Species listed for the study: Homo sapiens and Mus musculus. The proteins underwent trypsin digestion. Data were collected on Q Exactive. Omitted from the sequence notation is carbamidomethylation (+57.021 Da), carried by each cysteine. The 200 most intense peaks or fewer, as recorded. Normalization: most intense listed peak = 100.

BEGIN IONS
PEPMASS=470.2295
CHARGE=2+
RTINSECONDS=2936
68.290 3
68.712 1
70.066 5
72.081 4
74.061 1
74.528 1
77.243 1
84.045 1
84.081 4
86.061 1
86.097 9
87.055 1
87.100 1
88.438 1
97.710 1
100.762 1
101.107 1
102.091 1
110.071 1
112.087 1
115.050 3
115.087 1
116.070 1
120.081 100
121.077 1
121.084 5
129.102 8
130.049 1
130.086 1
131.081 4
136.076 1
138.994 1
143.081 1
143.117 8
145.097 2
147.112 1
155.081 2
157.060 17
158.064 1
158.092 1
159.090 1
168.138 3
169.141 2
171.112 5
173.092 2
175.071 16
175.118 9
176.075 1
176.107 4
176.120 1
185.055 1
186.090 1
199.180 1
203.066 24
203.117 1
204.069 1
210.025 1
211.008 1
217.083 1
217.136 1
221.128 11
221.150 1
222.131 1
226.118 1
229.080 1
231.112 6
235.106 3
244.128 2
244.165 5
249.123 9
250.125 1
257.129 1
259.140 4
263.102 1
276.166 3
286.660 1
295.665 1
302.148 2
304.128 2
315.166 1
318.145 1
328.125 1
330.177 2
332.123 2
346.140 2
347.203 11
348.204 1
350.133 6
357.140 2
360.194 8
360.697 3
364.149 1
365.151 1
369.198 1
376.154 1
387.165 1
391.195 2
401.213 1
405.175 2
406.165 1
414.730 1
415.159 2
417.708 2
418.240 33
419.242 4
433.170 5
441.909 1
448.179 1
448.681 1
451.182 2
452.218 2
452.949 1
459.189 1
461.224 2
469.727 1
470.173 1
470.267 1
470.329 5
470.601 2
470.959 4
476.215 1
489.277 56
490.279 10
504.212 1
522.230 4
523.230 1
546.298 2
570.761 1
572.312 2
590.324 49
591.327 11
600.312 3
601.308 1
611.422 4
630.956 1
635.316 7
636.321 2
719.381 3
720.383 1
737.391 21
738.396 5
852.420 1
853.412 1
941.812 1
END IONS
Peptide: SDFTAAATR, probability 99%
Formula: C39H62N12O15
Monoisotopic mass: 938.4458 Da
Precursor mass error: -1.4 ppm
Explained intensity: 73%
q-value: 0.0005
Neutral mass: 938.444 Da
Termini: one end was not made by the enzyme
Order not fixed by the main ion series: none
Labelled peaks: 120.081 immonium F, 489.277 y5, 590.324 y6, 418.240 y4, 203.066 b2, 737.391 y7, 175.071 a2, 347.203 y3, 221.128 internal-FT-CO, 591.327 y6 iso1, 490.279 y5 iso1, 175.118 y1, 249.123 internal-FT, 360.194 y7-H2O 2+, 350.133 b3, 231.112 internal-FT-H2O, 433.170 b4-H2O, 121.084 immonium F iso1, 738.396 y7 iso1, 419.242 y4 iso1, 259.140 y2-NH3, 235.106 internal-DF-CO, 719.381 y7-H2O, 276.166 y2, 360.697 y7-H2O 2+ iso1, 173.092 internal-TA, 451.182 b4, 346.140 internal-DFT-H2O, 572.312 y6-H2O, 417.708 y8-H2O 2+, 391.195 internal-FTAA, 461.224 prec-H2O 2+, 332.123 b3-H2O, 330.177 y3-NH3, 145.097 internal-TA-CO, 155.081 internal-TA-H2O, 244.128 internal-TAA, 158.092 y1-NH3, 504.212 b5-H2O, 74.061 immonium T, 401.213 y4-NH3, 720.383 y7-H2O iso1, 263.102 internal-DF, 112.087 immonium R-NH3, 369.198 y7 2+, 204.069 b2 iso1, 315.166 internal-TAAA, 226.118 internal-TAA-H2O, 295.665 y6 2+, 143.081 internal-AA, 115.087 internal-AA-CO, 250.125 internal-FT iso1, 348.204 y3 iso1, 852.420 y8, 286.660 y6-H2O 2+, 364.149 internal-DFT, 222.131 internal-FT-CO iso1, 176.075 a2 iso1, 176.120 y1 iso1, 185.055 b2-H2O